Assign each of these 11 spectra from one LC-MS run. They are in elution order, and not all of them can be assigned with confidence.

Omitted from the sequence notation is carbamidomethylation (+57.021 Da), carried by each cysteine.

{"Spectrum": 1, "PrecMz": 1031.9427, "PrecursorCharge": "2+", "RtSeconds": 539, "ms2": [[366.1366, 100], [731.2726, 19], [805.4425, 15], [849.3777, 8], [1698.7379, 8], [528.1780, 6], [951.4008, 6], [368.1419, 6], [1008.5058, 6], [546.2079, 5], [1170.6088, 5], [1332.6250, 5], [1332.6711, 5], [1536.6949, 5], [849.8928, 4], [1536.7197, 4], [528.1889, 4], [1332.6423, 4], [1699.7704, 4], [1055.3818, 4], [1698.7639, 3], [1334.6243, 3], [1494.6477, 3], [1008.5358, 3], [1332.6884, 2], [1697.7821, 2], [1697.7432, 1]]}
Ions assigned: nothing assigned
Candidate peptides: no reliable match

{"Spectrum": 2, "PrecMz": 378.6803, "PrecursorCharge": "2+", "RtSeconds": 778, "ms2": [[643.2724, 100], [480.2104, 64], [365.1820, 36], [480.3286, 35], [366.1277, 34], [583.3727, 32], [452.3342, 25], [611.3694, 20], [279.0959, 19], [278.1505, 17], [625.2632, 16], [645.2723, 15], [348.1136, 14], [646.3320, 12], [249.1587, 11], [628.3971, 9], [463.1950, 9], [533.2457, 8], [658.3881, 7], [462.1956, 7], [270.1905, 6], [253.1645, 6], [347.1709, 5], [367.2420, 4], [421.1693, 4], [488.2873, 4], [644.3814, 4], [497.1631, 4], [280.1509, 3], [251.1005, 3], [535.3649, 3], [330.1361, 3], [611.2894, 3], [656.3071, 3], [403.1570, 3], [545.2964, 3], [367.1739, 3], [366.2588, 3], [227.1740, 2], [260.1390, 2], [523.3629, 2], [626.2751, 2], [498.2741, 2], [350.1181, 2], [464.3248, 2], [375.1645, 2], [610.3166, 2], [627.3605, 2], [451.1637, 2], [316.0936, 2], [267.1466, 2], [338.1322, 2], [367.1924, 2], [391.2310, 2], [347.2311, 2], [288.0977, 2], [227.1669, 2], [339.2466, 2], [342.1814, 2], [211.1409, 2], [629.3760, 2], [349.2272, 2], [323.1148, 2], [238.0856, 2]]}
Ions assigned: nothing assigned
Candidate peptides: no peptide assigned

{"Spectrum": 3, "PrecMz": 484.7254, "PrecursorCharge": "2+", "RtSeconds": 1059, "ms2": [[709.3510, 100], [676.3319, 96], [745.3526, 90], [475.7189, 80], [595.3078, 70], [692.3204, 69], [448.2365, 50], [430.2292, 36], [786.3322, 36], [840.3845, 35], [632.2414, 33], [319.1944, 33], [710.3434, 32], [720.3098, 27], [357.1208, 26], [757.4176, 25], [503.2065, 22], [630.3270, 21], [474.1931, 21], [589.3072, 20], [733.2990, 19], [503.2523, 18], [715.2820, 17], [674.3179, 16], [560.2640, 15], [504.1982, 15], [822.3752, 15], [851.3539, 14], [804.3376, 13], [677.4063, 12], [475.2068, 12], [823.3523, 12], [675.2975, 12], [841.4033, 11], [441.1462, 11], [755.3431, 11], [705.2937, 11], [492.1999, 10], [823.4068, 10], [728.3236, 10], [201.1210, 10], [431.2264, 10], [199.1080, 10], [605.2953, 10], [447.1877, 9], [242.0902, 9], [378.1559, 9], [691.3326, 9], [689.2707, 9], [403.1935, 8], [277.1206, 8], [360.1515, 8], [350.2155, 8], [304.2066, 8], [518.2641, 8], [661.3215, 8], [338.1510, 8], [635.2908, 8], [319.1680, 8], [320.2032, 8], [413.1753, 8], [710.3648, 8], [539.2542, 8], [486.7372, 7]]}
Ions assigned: nothing assigned
Candidate peptides: not identified

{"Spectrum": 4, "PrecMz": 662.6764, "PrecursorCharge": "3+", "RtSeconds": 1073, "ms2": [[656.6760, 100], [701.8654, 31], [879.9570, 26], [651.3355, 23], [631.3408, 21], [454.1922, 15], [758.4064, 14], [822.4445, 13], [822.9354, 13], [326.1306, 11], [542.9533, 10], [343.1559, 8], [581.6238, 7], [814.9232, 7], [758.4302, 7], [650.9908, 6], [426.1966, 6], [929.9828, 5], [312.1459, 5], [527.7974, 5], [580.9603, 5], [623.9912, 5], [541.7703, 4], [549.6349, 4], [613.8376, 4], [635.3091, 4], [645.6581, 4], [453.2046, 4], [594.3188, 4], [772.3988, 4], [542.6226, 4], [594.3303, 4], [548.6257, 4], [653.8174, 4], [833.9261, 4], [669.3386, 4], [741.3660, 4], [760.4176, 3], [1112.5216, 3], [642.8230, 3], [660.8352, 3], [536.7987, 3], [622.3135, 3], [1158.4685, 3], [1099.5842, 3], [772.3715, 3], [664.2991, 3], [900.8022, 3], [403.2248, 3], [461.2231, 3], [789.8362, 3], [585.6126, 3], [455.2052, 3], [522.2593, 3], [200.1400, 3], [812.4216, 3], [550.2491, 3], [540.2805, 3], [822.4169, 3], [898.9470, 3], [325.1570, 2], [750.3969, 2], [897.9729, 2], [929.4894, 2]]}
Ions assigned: nothing assigned
Candidate peptides: unassigned

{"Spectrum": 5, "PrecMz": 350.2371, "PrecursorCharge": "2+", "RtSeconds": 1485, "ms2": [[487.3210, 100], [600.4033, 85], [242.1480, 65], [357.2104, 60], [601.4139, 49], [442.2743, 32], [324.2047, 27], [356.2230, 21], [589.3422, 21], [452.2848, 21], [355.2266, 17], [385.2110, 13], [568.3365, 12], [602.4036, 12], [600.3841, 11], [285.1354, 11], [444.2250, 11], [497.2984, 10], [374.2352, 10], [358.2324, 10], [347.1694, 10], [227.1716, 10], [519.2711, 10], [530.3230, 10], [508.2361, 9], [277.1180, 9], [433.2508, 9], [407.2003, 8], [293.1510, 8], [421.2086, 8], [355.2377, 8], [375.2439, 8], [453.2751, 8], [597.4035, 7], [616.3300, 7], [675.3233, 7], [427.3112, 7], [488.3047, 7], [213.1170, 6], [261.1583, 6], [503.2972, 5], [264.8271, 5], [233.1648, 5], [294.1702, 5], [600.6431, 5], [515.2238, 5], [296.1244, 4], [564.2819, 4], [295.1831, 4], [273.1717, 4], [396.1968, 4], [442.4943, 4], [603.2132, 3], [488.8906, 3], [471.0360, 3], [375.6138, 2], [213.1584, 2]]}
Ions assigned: nothing assigned
Candidate peptides: unassigned

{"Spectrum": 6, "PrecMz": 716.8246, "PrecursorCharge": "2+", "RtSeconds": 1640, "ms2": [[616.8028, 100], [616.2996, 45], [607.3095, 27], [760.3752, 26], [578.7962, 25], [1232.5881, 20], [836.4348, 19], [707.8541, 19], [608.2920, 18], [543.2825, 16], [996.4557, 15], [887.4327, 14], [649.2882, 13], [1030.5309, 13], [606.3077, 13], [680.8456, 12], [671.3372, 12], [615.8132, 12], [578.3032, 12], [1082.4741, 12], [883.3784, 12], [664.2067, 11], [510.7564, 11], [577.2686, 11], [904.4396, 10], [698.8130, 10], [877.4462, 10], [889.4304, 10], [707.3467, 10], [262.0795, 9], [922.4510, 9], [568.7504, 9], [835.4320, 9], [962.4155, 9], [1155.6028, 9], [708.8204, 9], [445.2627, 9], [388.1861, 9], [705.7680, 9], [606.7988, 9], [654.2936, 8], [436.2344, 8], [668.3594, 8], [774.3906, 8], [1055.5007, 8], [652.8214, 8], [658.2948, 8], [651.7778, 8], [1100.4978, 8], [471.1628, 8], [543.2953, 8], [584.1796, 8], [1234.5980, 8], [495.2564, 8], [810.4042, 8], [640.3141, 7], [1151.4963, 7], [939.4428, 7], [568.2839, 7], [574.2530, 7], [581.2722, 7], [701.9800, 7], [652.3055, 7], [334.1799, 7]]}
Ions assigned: nothing assigned
Candidate peptides: unidentified

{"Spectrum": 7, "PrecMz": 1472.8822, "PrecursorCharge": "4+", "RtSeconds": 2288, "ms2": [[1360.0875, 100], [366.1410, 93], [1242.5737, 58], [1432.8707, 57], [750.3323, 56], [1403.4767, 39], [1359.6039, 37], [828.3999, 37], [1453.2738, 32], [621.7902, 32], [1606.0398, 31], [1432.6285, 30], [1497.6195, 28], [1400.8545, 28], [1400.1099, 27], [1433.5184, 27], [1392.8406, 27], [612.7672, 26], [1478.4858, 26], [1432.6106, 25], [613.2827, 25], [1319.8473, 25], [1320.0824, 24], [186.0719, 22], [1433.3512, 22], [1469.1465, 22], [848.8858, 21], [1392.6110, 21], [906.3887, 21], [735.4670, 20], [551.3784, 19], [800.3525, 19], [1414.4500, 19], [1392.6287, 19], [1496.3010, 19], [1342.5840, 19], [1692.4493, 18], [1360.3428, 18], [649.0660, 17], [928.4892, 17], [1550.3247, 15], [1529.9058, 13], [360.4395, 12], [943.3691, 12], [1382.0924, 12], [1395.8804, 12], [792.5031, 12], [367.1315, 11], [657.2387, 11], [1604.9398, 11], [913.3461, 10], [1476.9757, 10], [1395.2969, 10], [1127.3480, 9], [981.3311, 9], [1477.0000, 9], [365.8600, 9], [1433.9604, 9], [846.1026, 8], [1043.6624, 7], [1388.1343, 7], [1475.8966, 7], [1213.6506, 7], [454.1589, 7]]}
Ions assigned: nothing assigned
Candidate peptides: unidentified

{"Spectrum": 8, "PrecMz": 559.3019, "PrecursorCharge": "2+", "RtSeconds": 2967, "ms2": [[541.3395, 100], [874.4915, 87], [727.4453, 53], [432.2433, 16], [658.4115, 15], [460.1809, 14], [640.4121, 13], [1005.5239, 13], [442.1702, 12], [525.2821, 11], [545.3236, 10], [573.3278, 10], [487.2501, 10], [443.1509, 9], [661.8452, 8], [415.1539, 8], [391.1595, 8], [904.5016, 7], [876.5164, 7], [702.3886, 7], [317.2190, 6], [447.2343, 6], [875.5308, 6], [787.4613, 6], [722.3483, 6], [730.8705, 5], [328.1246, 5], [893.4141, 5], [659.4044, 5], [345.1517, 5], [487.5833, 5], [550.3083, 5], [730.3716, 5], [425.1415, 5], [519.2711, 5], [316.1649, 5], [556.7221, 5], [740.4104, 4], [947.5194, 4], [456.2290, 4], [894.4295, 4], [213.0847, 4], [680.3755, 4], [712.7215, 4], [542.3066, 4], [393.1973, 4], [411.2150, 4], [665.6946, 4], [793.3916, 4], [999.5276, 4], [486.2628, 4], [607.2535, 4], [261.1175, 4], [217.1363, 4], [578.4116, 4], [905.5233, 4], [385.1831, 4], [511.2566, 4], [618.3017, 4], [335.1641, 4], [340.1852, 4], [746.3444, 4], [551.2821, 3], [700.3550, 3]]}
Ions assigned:
* 541.34 = y5
* 640.41 = y6
* 727.45 = y7
* 391.16 = b3
* 486.26 = y9-NH3(2+)
* 460.18 = b4-H2O
* 550.31 = p-H2O(2+)
Candidate peptides:
1. ENFSVPVGLR: 45%

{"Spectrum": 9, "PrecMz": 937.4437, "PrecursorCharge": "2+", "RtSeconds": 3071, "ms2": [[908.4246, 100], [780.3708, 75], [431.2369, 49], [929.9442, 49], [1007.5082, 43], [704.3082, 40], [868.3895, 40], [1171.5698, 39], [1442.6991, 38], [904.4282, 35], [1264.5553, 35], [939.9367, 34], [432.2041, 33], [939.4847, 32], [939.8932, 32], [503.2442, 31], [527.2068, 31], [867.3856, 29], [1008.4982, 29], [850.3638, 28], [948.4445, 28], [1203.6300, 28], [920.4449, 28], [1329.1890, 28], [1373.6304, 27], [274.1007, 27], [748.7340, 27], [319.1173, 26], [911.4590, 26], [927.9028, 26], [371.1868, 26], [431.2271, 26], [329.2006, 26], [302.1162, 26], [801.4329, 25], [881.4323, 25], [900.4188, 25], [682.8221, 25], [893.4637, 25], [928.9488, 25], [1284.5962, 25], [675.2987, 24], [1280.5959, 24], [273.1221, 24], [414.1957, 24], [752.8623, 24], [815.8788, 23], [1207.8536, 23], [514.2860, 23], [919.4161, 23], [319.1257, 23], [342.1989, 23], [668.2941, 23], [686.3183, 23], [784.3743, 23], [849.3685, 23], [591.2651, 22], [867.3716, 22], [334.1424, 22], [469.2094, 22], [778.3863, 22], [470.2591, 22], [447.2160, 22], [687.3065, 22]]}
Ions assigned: nothing assigned
Candidate peptides: unassigned

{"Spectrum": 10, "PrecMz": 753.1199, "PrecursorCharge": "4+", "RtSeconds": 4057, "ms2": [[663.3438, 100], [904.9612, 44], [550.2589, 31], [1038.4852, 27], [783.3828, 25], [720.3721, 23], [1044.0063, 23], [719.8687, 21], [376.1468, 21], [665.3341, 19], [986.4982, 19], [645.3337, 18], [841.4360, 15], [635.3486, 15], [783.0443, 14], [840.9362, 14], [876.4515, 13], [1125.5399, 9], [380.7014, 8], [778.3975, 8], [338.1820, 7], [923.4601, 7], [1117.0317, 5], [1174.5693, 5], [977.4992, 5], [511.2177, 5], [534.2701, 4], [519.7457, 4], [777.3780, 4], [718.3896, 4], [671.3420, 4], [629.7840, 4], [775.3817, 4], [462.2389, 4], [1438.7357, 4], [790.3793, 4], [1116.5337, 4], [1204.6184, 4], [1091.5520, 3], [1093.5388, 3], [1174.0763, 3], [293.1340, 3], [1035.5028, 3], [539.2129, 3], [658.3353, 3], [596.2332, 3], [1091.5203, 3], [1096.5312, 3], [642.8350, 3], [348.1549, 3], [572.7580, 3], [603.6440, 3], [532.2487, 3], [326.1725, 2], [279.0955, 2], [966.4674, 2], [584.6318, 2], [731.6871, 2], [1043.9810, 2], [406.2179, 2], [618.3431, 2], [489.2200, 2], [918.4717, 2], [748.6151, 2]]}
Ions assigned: nothing assigned
Candidate peptides: no confident match

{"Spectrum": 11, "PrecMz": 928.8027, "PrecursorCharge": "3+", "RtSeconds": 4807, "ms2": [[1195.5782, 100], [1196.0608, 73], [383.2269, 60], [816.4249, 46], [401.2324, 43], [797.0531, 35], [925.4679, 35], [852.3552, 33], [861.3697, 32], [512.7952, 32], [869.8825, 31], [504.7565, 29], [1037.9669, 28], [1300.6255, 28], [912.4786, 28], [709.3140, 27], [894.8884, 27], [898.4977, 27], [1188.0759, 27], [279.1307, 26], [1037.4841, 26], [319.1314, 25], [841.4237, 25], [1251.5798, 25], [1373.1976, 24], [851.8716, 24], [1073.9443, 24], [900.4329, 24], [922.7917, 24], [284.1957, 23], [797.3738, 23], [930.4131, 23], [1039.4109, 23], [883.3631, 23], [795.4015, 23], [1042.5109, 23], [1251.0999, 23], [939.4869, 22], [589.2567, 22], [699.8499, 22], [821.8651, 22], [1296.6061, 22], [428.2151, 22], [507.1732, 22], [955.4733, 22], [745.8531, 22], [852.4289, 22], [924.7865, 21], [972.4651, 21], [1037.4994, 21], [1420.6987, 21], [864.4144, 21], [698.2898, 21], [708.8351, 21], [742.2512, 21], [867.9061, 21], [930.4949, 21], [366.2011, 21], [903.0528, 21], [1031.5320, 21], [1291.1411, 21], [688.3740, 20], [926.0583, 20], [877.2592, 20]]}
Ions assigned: nothing assigned
Candidate peptides: unidentified

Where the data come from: Material from Homo sapiens was analysed. Conditions of this sample: material: esophagogastric junction tissue. The proteins underwent trypsin digestion. Data were collected on autoflex.